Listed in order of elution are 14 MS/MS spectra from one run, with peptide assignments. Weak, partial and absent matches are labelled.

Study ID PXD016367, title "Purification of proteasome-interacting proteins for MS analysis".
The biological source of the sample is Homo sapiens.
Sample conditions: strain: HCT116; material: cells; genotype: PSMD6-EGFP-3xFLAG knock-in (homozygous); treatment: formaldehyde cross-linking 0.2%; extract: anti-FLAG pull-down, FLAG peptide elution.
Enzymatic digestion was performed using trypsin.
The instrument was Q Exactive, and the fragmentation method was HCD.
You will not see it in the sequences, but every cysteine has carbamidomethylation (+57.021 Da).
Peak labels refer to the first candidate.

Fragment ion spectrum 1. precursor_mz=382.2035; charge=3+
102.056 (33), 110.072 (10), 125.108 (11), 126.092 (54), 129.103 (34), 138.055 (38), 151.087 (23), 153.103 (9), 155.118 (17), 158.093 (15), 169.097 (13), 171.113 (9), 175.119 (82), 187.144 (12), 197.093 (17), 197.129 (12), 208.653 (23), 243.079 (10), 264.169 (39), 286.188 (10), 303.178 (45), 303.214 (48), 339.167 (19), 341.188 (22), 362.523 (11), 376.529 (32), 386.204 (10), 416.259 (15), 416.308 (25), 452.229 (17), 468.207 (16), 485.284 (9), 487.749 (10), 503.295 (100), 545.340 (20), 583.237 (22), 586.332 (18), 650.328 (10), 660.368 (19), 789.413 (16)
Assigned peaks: 175.119 [y1+ +R]; 303.214 [y2+ +K]; 208.653 [y3++ +L]; 545.340 [y4+ +E]; 660.368 [y5+ +D]; 789.413 [y6+ +E]; 452.229 [y7++ +N]; 487.749 [y8++ +A]; 171.113 [b1+ +[+42.0106]-K]; 158.093 [y1-NH3+]; 286.188 [y2-NH3+]; 264.169 [y4-H2O++]; 386.204 [y6-H2O++]; 339.167 [b3-NH3+]; 468.207 [b4-NH3+]; 583.237 [b5-NH3+]; 376.529 [prec-NH3+++]; 102.056 [imm(E)]
Interpretation: [+42.0106]-KANEDELKR [0.90]

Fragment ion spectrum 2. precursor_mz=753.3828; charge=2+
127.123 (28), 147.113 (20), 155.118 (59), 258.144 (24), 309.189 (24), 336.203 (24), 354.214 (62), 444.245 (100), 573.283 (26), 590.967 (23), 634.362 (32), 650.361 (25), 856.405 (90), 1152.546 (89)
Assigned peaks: 147.113 [y1+ +K]; 444.245 [y4+ +PAE]; 573.283 [y5+ +E]; 856.405 [y8+ +PAD]; 1152.546 [y11+ +PAQ]; 155.118 [b1+ +[+26.0157]-K]; 354.214 [b3+ +AQ]; 650.361 [b6+ +PAQ]; 258.144 [y2-H2O+]; 336.203 [b3-H2O+]; 127.123 [a1+]
Interpretation: [+26.0157]-KAQPAQPADEPAEK [0.40]

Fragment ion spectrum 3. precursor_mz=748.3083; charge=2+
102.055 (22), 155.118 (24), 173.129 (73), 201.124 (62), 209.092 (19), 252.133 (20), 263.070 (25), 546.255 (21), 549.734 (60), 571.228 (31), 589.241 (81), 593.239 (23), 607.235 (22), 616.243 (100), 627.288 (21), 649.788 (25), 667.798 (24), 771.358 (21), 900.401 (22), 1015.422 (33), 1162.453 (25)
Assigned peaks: 771.358 [b6+]; 900.401 [b7+ +E]; 1015.422 [b8+ +D]; 1162.453 [b9+ +M[+15.9949]]; 252.133 [b2-H2O+]; 616.243 [b10-H2O++]; 102.055 [imm(E)]
Interpretation: [+26.0157]-DKKDEEEDM[+15.9949]SLD [0.30]

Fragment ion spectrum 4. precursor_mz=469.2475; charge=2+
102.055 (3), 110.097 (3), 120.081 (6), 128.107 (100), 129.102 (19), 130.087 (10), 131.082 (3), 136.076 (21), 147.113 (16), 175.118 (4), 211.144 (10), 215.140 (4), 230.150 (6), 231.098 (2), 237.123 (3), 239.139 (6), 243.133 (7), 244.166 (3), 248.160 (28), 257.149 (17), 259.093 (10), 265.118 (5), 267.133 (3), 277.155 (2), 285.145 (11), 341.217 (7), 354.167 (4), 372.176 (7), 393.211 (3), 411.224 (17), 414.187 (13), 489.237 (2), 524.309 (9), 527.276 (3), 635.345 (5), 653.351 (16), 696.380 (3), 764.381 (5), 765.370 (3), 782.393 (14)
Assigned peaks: 147.113 [y1+ +K]; 248.160 [y2+ +T]; 411.224 [y3+ +Y]; 524.309 [y4+ +L]; 653.351 [y5+ +E]; 782.393 [y6+ +E]; 285.145 [b2+ +[+42.0106]-LE]; 414.187 [b3+ +E]; 527.276 [b4+ +L]; 129.102 [y1-H2O+]; 130.087 [y1-NH3+]; 230.150 [y2-H2O+]; 393.211 [y3-H2O+]; 635.345 [y5-H2O+]; 764.381 [y6-H2O+]; 765.370 [y6-NH3+]; 267.133 [b2-H2O+]; 128.107 [a1+]; 257.149 [a2+]; 215.140 [internal EL-CO]; 231.098 [internal EE-CO]; 237.123 [internal YT-CO]; 243.133 [internal EL]; 259.093 [internal EE]; 265.118 [internal YT]; 277.155 [internal LY]; 354.167 [internal EEL-H2O]; 372.176 [internal EEL]; 102.055 [imm(E)]; 136.076 [imm(Y)]
Interpretation: [+42.0106]-LEELYTK [0.85]

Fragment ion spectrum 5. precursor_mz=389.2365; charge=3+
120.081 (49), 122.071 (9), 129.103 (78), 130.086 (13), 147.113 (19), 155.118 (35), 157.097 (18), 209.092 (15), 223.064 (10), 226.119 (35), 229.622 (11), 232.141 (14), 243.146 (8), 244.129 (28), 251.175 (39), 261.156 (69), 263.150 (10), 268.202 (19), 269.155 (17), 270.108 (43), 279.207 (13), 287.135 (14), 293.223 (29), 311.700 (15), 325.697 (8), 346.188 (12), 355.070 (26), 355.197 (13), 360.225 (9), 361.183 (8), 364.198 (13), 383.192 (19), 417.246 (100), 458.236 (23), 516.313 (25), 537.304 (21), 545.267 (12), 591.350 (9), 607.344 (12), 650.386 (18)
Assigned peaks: 147.113 [y1+ +K]; 261.156 [y2+ +N]; 360.225 [y3+ +V]; 417.246 [y4+ +G]; 516.313 [y5+ +V]; 268.202 [b2+ +[+26.0157]-LK]; 537.304 [b5+ +PGD]; 269.155 [b5++]; 650.386 [b6+ +L]; 325.697 [b6++]; 129.103 [y1-H2O+]; 130.086 [y1-NH3+]; 243.146 [y2-H2O+]; 244.129 [y2-NH3+]; 251.175 [b2-NH3+]; 157.097 [internal VG]; 270.108 [internal PGD]; 383.192 [internal PGDL]
Interpretation: [+26.0157]-LKPGDLVGVNK [0.80]

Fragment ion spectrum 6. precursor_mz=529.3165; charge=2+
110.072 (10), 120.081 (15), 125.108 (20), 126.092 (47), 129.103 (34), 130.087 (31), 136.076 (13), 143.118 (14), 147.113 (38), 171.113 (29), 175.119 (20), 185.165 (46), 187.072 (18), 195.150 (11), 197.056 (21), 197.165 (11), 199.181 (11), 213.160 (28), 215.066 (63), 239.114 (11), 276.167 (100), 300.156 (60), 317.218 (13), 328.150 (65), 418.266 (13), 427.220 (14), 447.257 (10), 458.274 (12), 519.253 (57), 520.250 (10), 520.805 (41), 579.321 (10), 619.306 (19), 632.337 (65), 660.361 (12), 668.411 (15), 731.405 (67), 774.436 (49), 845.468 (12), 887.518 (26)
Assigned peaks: 147.113 [y1+ +K]; 317.218 [y3+ +GI]; 418.266 [y4+ +T]; 774.436 [y7+ +NEL]; 887.518 [y8+ +I]; 171.113 [b1+ +[+42.0106]-K]; 129.103 [y1-H2O+]; 130.087 [y1-NH3+]; 447.257 [b8-H2O++]; 143.118 [a1+]; 520.805 [prec-NH3++]
Interpretation: [+42.0106]-KINELTGIK [0.80]; or K[+42.0106]INELTGIK [0.10]

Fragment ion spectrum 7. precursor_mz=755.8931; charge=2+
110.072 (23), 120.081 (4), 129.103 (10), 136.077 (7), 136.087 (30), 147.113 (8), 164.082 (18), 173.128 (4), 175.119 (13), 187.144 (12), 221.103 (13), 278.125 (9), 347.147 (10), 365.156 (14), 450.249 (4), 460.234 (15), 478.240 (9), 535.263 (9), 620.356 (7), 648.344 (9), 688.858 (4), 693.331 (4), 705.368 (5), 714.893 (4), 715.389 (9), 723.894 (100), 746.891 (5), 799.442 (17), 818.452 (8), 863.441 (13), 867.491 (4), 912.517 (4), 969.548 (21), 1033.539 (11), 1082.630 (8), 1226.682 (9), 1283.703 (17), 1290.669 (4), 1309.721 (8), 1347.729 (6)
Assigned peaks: 175.119 [y1+ +R]; 693.331 [y7+]; 863.441 [y9+ +GL]; 1033.539 [y11+ +GL]; 164.082 [b1+ +[+26.0157]-H]; 221.103 [b2+ +G]; 278.125 [b3+ +G]; 365.156 [b4+ +S]; 478.240 [b5+ +L]; 535.263 [b6+ +G]; 648.344 [b7+ +L]; 705.368 [b8+ +G]; 818.452 [b9+ +L]; 799.442 [y9-CH4SO+]; 969.548 [y11-CH4SO+]; 1082.630 [y12-CH4SO+]; 1226.682 [y14-CH4SO+]; 1283.703 [y15-CH4SO+]; 347.147 [b4-H2O+]; 460.234 [b5-H2O+]; 136.087 [a1+]; 450.249 [a5+]; 723.894 [prec-CH4SO++]; 746.891 [prec-H2O++]; 110.072 [imm(H)]
Interpretation: [+26.0157]-HGGSLGLGLAAM[+15.9949]GTAR [0.85]

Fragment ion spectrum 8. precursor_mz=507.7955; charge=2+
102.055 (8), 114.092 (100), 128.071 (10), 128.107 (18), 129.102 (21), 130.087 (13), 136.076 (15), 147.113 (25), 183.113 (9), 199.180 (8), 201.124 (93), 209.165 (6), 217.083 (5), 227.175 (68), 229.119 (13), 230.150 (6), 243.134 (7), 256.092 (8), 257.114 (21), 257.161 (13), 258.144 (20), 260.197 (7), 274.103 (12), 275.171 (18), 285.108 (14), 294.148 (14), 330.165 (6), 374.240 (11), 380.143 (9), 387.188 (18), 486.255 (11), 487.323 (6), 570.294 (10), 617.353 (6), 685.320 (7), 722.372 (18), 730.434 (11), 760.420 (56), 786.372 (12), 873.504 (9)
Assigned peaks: 147.113 [y1+ +K]; 275.171 [y2+ +Q]; 374.240 [y3+ +V]; 487.323 [y4+ +L]; 760.420 [y7+ +GSE]; 873.504 [y8+ +I]; 129.102 [y1-H2O+]; 130.087 [y1-NH3+]; 257.161 [y2-H2O+]; 258.144 [y2-NH3+]; 114.092 [a1+]; 227.175 [a2+]; 217.083 [internal SE]; 243.134 [internal EL]; 256.092 [internal GSE-H2O]; 274.103 [internal GSE]; 330.165 [internal SEL]; 387.188 [internal IGSE]; 102.055 [imm(E)]
Interpretation: [+42.0106]-VIGSELVQK [0.90]

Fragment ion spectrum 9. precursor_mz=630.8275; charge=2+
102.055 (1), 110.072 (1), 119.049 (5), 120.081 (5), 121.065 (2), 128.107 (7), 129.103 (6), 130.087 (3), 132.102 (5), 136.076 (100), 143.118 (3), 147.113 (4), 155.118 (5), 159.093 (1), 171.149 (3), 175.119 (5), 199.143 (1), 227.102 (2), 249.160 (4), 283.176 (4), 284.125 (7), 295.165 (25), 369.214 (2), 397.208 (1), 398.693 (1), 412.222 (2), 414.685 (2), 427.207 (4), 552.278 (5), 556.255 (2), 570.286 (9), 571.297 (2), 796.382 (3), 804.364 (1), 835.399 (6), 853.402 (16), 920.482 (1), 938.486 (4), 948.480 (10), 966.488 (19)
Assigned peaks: 132.102 [y1+ +L]; 295.165 [y2+ +Y]; 155.118 [b1+ +[+26.0157]-K]; 283.176 [b2+ +Q]; 412.222 [b3+ +E]; 570.286 [b5+ +GT]; 796.382 [b7+ +PE]; 398.693 [b7++]; 853.402 [b8+ +G]; 427.207 [b8++]; 966.488 [b9+ +L]; 552.278 [b5-H2O+]; 835.399 [b8-H2O+]; 948.480 [b9-H2O+]; 227.102 [internal PE]; 284.125 [internal PEG]; 397.208 [internal PEGL]; 102.055 [imm(E)]; 136.076 [imm(Y)]
Interpretation: [+26.0157]-KQEGTPEGLYL [0.80]

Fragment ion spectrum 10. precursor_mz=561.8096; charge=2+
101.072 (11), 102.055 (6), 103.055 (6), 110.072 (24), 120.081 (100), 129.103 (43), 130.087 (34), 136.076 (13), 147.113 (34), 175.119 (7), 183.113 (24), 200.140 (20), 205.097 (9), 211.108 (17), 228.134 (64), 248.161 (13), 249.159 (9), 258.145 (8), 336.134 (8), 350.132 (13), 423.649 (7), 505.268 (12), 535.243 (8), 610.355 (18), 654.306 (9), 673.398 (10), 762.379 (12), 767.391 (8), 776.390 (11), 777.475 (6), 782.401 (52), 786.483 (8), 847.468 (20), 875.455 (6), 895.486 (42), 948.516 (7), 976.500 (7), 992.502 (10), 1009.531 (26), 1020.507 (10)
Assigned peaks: 147.113 [y1+ +K]; 248.161 [y2+ +T]; 782.401 [y7+]; 895.486 [y8+ +I]; 1009.531 [y9+ +N]; 505.268 [y9++]; 228.134 [b2+ +LN]; 535.243 [b5+ +IGD[+21.9819]]; 776.390 [b7+ +LQ]; 875.455 [b8+ +V]; 976.500 [b9+ +T]; 129.103 [y1-H2O+]; 130.087 [y1-NH3+]; 992.502 [y9-NH3+]; 211.108 [b2-NH3+]; 200.140 [a2+]; 847.468 [a8+]; 948.516 [a9+]; 101.072 [imm(Q)]
Interpretation: LNIGDLQVTK plus a sodium ion in place of a proton (+21.982 Da), site not determined [0.90]

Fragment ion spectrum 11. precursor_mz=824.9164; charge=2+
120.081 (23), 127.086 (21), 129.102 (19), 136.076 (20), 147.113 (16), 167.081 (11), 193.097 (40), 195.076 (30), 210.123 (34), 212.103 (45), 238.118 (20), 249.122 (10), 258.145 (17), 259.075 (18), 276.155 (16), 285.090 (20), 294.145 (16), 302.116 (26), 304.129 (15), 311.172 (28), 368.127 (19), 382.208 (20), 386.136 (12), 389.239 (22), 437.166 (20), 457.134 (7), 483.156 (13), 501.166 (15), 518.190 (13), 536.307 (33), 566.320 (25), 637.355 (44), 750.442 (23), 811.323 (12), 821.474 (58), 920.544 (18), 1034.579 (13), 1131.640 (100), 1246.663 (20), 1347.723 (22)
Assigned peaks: 147.113 [y1+ +K]; 276.155 [y2+ +E]; 389.239 [y3+ +L]; 536.307 [y4+ +F]; 637.355 [y5+ +T]; 750.442 [y6+ +L]; 821.474 [y7+ +A]; 920.544 [y8+ +V]; 1034.579 [y9+ +N]; 1131.640 [y10+ +P]; 566.320 [y10++]; 1246.663 [y11+ +D]; 1347.723 [y12+ +T]; 302.116 [b2+ +[+42.0106]-QM]; 518.190 [b4+ +TD]; 129.102 [y1-H2O+]; 258.145 [y2-H2O+]; 285.090 [b2-NH3+]; 386.136 [b3-NH3+]; 501.166 [b4-NH3+]; 811.323 [b7-NH3+]; 212.103 [internal PN]; 249.122 [internal TF]; 311.172 [internal PNV]; 382.208 [internal PNVA]; 120.081 [imm(F)]
Interpretation: [+42.0106]-QMTDPNVALTFLEK [0.45]

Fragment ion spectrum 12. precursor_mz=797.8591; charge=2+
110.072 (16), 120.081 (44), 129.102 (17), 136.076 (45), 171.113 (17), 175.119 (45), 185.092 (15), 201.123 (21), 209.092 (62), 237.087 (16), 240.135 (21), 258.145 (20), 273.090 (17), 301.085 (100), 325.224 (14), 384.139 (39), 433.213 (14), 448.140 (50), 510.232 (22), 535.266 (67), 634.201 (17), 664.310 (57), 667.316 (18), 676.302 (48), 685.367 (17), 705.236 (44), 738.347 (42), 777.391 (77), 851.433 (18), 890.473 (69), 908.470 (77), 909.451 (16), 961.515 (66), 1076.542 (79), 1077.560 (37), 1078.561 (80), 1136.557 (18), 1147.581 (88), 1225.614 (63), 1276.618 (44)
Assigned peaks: 175.119 [y1+ +R]; 535.266 [y4+ +SLC]; 664.310 [y5+ +E]; 777.391 [y6+ +I]; 890.473 [y7+ +L]; 961.515 [y8+ +A]; 1076.542 [y9+ +D]; 1147.581 [y10+ +A]; 1276.618 [y11+ +E]; 448.140 [b3+ +[+42.0106]-M[+15.9949]EE]; 634.201 [b5+ +AD]; 705.236 [b6+ +A]; 301.085 [b2-H2O+]; 384.139 [b3-CH4SO+]; 201.123 [internal SL]
Interpretation: [+42.0106]-M[+15.9949]EEADALIESLCR [0.85]

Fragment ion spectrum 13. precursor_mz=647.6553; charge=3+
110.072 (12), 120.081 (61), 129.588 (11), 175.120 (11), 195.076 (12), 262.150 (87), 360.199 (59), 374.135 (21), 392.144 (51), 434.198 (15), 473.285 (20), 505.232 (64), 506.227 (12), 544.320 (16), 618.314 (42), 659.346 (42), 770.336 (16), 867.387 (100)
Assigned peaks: 175.120 [y1+ +R]; 262.150 [y2+ +S]; 770.336 [y6+]; 867.387 [y7+ +P]; 434.198 [y7++]; 392.144 [b3+ +[+26.0157]-DSY]; 505.232 [b4+ +L]; 618.314 [b5+ +I]; 374.135 [b3-H2O+]
Interpretation: [+26.0157]-DSYLILETLPTEYDSR [0.40]

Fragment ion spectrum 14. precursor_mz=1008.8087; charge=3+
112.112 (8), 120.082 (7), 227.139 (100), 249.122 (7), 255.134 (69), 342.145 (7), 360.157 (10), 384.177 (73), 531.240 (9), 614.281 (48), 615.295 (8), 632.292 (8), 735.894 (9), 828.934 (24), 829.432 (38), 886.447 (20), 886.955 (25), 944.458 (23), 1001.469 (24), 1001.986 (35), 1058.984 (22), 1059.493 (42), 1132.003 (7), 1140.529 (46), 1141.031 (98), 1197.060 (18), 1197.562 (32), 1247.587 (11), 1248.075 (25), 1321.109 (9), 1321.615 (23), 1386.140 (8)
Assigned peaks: 735.894 [y12++]; 828.934 [y14++ +VS]; 886.447 [y15++ +D]; 1001.469 [y17++ +DD]; 1058.984 [y18++ +D]; 1140.529 [y19++ +Y]; 1197.060 [y20++ +I]; 1247.587 [y21++ +T]; 1321.109 [y22++ +F]; 255.134 [b2+ +[+26.0157]-DL]; 384.177 [b3+ +E]; 531.240 [b4+ +F]; 632.292 [b5+ +T]; 1132.003 [y19-NH3++]; 614.281 [b5-H2O+]; 227.139 [a2+]; 249.122 [internal FT]; 120.082 [imm(F)]; 829.432 [y14++ M+1]; 886.955 [y15++ M+1]; 1059.493 [y18++ M+1]; 1141.031 [y19++ M+1]; 1197.562 [y20++ M+1]; 1321.615 [y22++ M+1]
Interpretation: [+26.0157]-DLEFTIYDDDDVSPFLEGLEERPQR [0.35]